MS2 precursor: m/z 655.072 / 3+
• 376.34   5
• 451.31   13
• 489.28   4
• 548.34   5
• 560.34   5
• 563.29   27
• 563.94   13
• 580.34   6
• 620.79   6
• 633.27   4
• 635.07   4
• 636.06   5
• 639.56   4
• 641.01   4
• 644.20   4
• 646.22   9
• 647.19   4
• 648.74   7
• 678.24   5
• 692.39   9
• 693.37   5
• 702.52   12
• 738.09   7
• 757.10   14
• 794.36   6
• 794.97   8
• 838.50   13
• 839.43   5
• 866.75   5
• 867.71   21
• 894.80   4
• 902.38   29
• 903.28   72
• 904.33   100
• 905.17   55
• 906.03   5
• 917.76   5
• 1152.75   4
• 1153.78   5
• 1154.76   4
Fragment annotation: 376.34 b1, 451.31 y1, 489.28 b2, 560.34 b3, 563.29 y2-NH3 or y4^2, 580.34 y2, 620.79 y5^2, 636.06 b6^2, 692.39 b7^2, 702.52 y6^2, 738.09 y7^2, 757.10 b8^2, 794.97 y8^2, 838.50 b5, 839.43 b5+i
Match: (tmtpro)-ALAYDK(tmtpro)LEK(tmtpro)
Probability: 0.99
PTMs: a TMTpro tag on the N-terminus, a TMTpro tag on K6 and a TMTpro tag on K9
Explained intensity: 27%
Backbone bonds with an ion: 8 of 8
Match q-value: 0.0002
Order taken from the database: none

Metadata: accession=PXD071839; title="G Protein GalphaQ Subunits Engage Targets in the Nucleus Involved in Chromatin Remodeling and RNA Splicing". Sample: Homo sapiens. The protease used was trypsin. Instrument: Orbitrap Fusion, CID. Fragment m/z values are accurate only to about 0.5.